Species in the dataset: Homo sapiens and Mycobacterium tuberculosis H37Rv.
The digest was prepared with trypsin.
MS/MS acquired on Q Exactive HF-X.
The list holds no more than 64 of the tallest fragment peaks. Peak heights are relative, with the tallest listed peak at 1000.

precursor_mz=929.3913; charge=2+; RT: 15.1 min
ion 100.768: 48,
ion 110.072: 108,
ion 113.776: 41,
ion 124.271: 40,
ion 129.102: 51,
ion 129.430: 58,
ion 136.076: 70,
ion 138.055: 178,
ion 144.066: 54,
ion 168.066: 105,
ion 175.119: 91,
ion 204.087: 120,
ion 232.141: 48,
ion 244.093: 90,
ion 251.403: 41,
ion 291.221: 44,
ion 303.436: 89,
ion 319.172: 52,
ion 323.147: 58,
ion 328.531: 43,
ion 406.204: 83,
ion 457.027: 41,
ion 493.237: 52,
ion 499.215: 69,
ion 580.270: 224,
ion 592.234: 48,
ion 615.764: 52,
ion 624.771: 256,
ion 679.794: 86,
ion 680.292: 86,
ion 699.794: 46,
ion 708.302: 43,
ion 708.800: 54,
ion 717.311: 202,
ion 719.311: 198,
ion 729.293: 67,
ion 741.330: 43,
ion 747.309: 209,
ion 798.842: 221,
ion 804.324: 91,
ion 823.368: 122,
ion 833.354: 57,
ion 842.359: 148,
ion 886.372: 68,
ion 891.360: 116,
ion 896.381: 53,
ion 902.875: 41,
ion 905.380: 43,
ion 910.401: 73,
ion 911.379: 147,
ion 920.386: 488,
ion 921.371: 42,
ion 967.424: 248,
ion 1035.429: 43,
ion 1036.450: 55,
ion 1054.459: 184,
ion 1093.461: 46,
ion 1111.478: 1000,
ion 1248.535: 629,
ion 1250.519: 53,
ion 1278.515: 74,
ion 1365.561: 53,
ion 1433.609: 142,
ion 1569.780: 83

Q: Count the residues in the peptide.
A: Number of residues: 19.

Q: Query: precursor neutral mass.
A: M = (m/z − 1.00728) × 2 = 1856.768 Da.

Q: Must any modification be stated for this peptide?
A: Modifications to report: none.

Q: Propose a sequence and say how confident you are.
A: SSSYGQHGSGSGWSSSSGR (prob. 0.99)

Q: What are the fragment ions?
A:
| m/z | ion |
|---|---|
| 175.119 | y1 |
| 232.141 | y2 |
| 319.172 | y3 |
| 406.204 | y4 |
| 493.237 | y5 |
| 580.270 | y6 |
| 823.368 | y8 |
| 910.401 | y9 |
| 967.424 | y10 |
| 1054.459 | y11 |
| 1111.478 | y12 |
| 1248.535 | y13 |
| 624.771 | y13^2 |
| 1433.609 | y15 |
| 717.311 | y15^2 |
| 798.842 | y16^2 |
| 842.359 | y17^2 |
| 747.309 | b7 |
| 804.324 | b8 |
| 891.360 | b9 |
| 1278.515 | b13 |
| 1036.450 | y11-H2O |
| 1093.461 | y12-H2O |
| 615.764 | y13-H2O^2 |
| 679.794 | y14-H2O^2 |
| 680.292 | y14-NH3^2 |
| 708.302 | y15-H2O^2 |
| 708.800 | y15-NH3^2 |
| 833.354 | y17-H2O^2 |
| 244.093 | b3-H2O |
| 592.234 | b6-H2O |
| 729.293 | b7-H2O |
| 719.311 | a7 |
| 1250.519 | a13 |
| 920.386 | precursor-H2O^2 |
| 323.147 | int(GQH) |
| 110.072 | imm(H) |
| 136.076 | imm(Y) |

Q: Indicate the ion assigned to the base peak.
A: That's y12 at m/z 1111.478, in other words the last 12 residues (GSGSGWSSSSGR), charge 1+.